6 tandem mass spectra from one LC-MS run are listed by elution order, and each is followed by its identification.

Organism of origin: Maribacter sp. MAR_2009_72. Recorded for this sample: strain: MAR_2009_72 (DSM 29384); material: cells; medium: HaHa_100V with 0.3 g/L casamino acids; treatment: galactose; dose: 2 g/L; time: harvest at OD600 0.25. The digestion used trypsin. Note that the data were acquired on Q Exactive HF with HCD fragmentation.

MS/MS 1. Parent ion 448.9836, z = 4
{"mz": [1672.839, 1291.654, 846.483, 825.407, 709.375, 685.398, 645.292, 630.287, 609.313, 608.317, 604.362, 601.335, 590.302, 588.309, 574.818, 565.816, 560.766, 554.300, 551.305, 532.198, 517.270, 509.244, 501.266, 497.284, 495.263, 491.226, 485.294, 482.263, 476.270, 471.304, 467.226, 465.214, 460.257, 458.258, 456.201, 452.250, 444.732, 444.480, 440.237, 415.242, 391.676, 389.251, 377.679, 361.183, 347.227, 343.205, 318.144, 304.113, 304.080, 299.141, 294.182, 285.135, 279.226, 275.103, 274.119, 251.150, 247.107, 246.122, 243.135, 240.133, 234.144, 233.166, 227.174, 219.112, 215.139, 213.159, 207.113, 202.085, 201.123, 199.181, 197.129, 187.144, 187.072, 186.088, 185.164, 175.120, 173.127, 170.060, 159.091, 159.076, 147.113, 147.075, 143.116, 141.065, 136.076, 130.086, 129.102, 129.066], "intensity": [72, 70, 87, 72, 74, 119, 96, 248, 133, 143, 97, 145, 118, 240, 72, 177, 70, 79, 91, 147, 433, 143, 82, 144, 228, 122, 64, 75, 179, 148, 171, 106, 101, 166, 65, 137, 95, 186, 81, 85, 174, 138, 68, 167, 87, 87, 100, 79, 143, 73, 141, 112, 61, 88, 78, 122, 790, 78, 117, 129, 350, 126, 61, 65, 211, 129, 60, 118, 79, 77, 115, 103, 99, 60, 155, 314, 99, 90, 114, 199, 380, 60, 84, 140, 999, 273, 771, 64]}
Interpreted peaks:
147.113 → y1+ +K
234.144 → y2+ +S
347.227 → y3+ +I
476.270 → y4+ +E
604.362 → y5+ +K
846.483 → y7+ +LE
497.284 → y8++ +F
565.816 → y9++ +H
415.242 → y10+++ +L
458.258 → y11+++ +E
501.266 → y12+++ +E
129.102 → y1-H2O+
130.086 → y1-NH3+
274.119 → b2-H2O+
275.103 → b2-NH3+
532.198 → b4-H2O+
645.292 → b5-H2O+
391.676 → b6-H2O++
465.214 → b7-H2O++
444.480 → prec-H2O++++
444.732 → prec-NH3++++
136.076 → imm Y
Match: QYEELHFLEKEISK
Estimated probability: 99%
Mods: none; Source protein: Carbamoyl-phosphate synthase large subunit (SAMN05192540_3443, A0A1H4TE00); Measured neutral mass: 1791.905 Da

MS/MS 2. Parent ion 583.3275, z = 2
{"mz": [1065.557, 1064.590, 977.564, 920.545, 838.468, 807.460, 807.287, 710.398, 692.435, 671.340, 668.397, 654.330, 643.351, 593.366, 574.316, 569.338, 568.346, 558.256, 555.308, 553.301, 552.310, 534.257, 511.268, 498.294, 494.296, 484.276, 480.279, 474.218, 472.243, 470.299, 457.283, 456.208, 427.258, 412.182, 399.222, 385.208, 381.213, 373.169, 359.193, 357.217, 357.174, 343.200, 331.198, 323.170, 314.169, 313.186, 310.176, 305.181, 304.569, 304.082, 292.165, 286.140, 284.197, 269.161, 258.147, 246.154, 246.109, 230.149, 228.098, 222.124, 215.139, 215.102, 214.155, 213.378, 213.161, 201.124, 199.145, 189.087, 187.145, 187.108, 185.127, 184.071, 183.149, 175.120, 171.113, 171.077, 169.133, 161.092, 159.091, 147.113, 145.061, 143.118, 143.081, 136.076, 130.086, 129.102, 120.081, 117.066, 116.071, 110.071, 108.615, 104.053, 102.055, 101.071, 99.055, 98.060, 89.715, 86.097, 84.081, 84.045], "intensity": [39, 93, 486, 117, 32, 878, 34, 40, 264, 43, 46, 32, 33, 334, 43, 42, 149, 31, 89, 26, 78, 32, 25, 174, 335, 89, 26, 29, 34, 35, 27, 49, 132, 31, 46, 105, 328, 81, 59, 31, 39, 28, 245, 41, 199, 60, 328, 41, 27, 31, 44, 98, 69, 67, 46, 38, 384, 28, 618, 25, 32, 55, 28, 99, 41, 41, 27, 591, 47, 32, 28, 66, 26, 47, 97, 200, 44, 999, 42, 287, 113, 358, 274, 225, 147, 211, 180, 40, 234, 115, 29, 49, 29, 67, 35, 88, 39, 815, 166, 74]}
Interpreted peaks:
147.113 → y1+ +K
310.176 → y2+ +Y
381.213 → y3+ +A
494.296 → y4+ +L
593.366 → y5+ +V
692.435 → y6+ +V
807.460 → y7+ +D
920.545 → y8+ +I
977.564 → y9+ +G
1064.590 → y10+ +S
189.087 → b2+ +TS
246.109 → b3+ +G
359.193 → b4+ +I
474.218 → b5+ +D
129.102 → y1-H2O+
130.086 → y1-NH3+
292.165 → y2-H2O+
480.279 → y9-H2O++
171.077 → b2-H2O+
228.098 → b3-H2O+
456.208 → b5-H2O+
838.468 → b9-H2O+
161.092 → a2+
331.198 → a4+
574.316 → prec-H2O++
117.066 → int. SG-CO
143.118 → int. GI-CO
145.061 → int. SG
171.113 → int. GI
185.127 → int. LA
187.108 → int. DV-CO
199.145 → int. VV
213.161 → int. VL
215.102 → int. DV
258.147 → int. SGI
284.197 → int. VLA
286.140 → int. GID
314.169 → int. DVV
373.169 → int. SGID
385.208 → int. GIDV
427.258 → int. IDVV
84.081 → imm K-NH3
86.097 → imm L/I
136.076 → imm Y
Match: TSGIDVVLAYK
Estimated probability: 99%
Mods: none; Measured neutral mass: 1164.640 Da

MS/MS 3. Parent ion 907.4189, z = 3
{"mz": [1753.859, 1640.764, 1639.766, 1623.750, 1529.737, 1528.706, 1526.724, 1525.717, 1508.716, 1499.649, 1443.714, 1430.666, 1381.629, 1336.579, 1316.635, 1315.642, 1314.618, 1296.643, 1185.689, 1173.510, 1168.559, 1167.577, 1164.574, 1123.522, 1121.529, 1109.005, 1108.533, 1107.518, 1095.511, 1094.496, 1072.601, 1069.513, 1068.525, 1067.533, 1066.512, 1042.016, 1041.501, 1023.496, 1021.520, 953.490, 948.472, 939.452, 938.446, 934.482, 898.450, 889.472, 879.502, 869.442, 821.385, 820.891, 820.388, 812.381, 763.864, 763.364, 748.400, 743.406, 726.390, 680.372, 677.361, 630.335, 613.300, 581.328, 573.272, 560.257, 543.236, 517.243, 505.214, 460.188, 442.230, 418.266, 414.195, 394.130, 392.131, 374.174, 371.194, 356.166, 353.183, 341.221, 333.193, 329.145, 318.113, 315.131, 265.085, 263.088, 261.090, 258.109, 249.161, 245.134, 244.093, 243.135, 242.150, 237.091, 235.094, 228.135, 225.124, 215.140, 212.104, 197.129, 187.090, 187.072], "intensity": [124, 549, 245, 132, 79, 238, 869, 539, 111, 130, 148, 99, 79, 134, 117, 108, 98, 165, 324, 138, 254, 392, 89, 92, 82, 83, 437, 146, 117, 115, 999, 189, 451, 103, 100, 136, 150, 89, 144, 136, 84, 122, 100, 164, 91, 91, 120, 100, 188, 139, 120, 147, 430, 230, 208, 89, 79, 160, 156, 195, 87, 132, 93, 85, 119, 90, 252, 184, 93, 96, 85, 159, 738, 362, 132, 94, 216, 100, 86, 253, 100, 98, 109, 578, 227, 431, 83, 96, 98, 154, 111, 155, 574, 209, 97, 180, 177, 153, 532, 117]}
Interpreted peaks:
333.193 → y2+ +WK
677.361 → y6+
748.400 → y7+ +A
934.482 → y8+ +W
1021.520 → y9+ +S
1108.533 → y10+ +S
244.093 → b3+ +GAD
315.131 → b4+ +A
414.195 → b5+ +V
543.236 → b6+ +E
1173.510 → b12+
1336.579 → b13+ +Y
1499.649 → b14+ +Y
1094.496 → b21++
1529.737 → y13-H2O+
Match: GADAVEQDSKGDYYISSWASGTVWK
Estimated probability: 90%
Mods: none; Measured neutral mass: 2719.235 Da
Probable co-eluting peptide: MMELMADAAINPNFTQEEFEKEK, charge 3, m/z 906.08; its peaks: b2+ 263.088, b3+ 392.131, b4+ 505.214, y7+ 938.446, y8+ 1066.512, y10+ 1314.618, y12+ 1525.717, y13+ 1639.766

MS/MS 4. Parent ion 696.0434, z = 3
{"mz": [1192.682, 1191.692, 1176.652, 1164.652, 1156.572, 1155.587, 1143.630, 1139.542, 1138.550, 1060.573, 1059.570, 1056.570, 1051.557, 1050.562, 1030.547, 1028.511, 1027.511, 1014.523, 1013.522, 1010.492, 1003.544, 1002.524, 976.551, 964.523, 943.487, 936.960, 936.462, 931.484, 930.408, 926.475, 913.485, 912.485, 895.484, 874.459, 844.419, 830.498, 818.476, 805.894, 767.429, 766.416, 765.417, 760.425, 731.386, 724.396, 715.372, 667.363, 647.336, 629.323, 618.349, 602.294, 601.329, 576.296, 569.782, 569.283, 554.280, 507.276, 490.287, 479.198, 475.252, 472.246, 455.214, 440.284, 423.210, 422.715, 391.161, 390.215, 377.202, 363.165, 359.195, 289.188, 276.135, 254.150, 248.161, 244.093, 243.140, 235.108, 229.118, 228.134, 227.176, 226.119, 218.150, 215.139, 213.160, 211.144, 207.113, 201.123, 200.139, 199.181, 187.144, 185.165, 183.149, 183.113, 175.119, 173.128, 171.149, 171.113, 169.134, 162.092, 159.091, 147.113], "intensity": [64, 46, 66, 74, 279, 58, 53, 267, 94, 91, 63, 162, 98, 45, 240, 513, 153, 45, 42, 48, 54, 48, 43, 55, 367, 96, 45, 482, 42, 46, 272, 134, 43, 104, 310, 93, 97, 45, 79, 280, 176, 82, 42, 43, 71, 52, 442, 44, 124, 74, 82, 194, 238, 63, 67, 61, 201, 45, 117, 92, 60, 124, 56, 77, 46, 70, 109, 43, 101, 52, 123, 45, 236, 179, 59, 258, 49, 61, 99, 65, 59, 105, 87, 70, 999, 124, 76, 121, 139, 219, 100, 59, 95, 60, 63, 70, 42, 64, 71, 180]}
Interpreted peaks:
147.113 → y1+ +K
218.150 → y2+ +A
289.188 → y3+ +A
475.252 → y5+ +GE
576.296 → y6+ +T
647.336 → y7+ +A
760.425 → y8+ +I
874.459 → y9+ +N
931.484 → y10+ +G
1030.547 → y11+ +V
1143.630 → y12+ +I
390.215 → b3+ +NKF
602.294 → b5+ +PD
715.372 → b6+ +L
844.419 → b7+ +E
422.715 → b7++
943.487 → b8+ +V
472.246 → b8++
1056.570 → b9+ +I
200.139 → y2-H2O+
201.123 → y2-NH3+
629.323 → y7-H2O+
913.485 → y10-H2O+
1013.522 → y11-NH3+
507.276 → y11-NH3++
226.119 → b2-NH3+
926.475 → b8-NH3+
455.214 → int. PDLE
554.280 → int. PDLEV
667.363 → int. PDLEVI
1014.523 → y11-NH3+ iso1
Match: NKFPDLEVIVGNIATGEAAK
Estimated probability: 99%
Mods: none; Measured neutral mass: 2085.108 Da
Probable co-eluting peptide: SFQDFFQLETK, charge 2, m/z 695.34; its peaks: b2+ 235.108, y2+ 248.161, b3+ 363.165, y3+ 377.202, y4+ 490.287, y5+ 618.349, y6+ 765.417, y7+ 912.485, y8+ 1027.511

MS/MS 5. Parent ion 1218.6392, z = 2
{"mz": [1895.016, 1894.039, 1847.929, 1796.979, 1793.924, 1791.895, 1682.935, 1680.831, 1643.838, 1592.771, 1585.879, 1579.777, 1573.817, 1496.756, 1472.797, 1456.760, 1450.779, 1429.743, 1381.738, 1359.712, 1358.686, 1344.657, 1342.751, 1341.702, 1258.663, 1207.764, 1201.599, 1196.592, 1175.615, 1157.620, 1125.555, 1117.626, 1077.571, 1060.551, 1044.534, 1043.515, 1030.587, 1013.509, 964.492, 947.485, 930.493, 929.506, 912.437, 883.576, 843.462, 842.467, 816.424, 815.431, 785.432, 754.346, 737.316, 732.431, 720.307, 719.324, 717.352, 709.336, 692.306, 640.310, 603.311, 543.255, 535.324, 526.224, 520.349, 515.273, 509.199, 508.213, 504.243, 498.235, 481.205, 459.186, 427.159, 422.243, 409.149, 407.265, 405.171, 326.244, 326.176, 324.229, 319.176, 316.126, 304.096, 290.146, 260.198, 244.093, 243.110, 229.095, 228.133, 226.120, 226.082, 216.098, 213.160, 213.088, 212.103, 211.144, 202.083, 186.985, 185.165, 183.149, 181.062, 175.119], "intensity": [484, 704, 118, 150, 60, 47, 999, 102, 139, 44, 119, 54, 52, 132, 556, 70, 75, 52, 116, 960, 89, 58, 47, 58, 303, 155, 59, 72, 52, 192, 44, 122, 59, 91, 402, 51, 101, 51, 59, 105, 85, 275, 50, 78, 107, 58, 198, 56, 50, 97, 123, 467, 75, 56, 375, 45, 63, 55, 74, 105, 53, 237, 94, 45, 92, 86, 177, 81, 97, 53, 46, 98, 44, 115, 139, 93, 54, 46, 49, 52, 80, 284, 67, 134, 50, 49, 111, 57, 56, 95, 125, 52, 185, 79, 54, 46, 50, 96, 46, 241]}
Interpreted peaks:
175.119 → y1+ +R
290.146 → y2+ +D
405.171 → y3+ +D
504.243 → y4+ +V
603.311 → y5+ +V
717.352 → y6+ +N
816.424 → y7+ +V
929.506 → y8+ +L
1044.534 → y9+ +D
1157.620 → y10+ +I
1258.663 → y11+ +T
1359.712 → y12+ +T
1472.797 → y13+ +I
1585.879 → y14+ +I
1682.935 → y15+ +P
1796.979 → y16+ +N
1894.039 → y17+ +P
228.133 → b3+ +GAV
543.255 → b6+ +SNN
640.310 → b7+ +P
754.346 → b8+ +N
964.492 → b10+ +PI
1077.571 → b11+ +I
1341.702 → y12-H2O+
526.224 → b6-NH3+
737.316 → b8-NH3+
1060.551 → b11-NH3+
183.149 → int. PI-CO
185.165 → int. LV-CO
202.083 → int. SN
211.144 → int. PI
212.103 → int. NP
213.160 → int. LV
229.095 → int. NN
316.126 → int. SNN
324.229 → int. PII
422.243 → int. PNPI
535.324 → int. PNPII
Match: GAVSNNPNPIITTIDLVNVVDDR
Estimated probability: 99%
Mods: none; Measured neutral mass: 2435.264 Da

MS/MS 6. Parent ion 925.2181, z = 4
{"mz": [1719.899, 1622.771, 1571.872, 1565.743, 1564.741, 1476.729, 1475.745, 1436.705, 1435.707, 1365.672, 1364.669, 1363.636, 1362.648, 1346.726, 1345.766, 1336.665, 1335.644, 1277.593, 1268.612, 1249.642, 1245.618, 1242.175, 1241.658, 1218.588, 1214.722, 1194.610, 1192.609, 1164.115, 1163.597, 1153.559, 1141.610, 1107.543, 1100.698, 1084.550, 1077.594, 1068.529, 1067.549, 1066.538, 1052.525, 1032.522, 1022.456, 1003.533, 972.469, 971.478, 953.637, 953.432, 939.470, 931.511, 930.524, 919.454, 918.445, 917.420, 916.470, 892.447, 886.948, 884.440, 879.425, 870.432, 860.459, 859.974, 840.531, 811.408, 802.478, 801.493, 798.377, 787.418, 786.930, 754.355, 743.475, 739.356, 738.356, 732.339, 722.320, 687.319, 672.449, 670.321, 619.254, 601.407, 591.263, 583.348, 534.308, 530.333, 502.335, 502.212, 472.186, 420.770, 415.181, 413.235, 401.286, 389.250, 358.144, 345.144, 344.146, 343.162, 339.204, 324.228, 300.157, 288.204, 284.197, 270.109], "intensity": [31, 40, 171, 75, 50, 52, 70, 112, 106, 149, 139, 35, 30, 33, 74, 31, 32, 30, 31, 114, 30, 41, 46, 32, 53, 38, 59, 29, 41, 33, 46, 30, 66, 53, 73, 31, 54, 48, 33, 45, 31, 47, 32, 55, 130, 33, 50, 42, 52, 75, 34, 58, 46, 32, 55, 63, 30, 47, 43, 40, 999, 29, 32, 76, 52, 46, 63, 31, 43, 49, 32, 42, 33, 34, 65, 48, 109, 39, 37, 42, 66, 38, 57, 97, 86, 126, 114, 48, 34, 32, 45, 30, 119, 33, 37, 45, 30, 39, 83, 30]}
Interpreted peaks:
389.250 → y3+ +ITR
502.335 → y4+ +L
601.407 → y5+ +V
672.449 → y6+ +A
743.475 → y7+ +A
840.531 → y8+ +P
420.770 → y8++
1100.698 → y10+ +FL
1214.722 → y11+ +N
1345.766 → y12+ +M
1571.872 → y14+ +PE
859.974 → y15++ +F
344.146 → b3+ +DVE
415.181 → b4+ +A
502.212 → b5+ +S
971.478 → b10+
1084.550 → b11+ +L
1066.538 → b11-H2O+
1268.612 → b12-H2O+
300.157 → int. VEA
339.204 → int. PAAV
343.162 → int. SPGT
358.144 → int. PEM
472.186 → int. PEMN
583.348 → int. PGTTLL
619.254 → int. PEMNF
732.339 → int. PEMNFL
1067.549 → b11-H2O+ iso1
Match: DVEASPGTTLLW(+15.99)DSGYGTLFPEMNFLPAAVLITR
Estimated probability: 85%
Alternatives: DVEASPGTTLLWDSGYGTLFPEM(+15.99)NFLPAAVLITR 5%
The fragments leave the site open.
Mods: oxidation on W12; Measured neutral mass: 3696.843 Da
Probable co-eluting peptide: ALVEADGDFESAIEILR, charge 2, m/z 924.48; its peaks: b3+ 284.197, y2+ 288.204, y3+ 401.286, y4+ 530.333, y8+ 930.524, y9+ 1077.594, y11+ 1249.642, y12+ 1364.669, y13+ 1435.707, y14+ 1564.741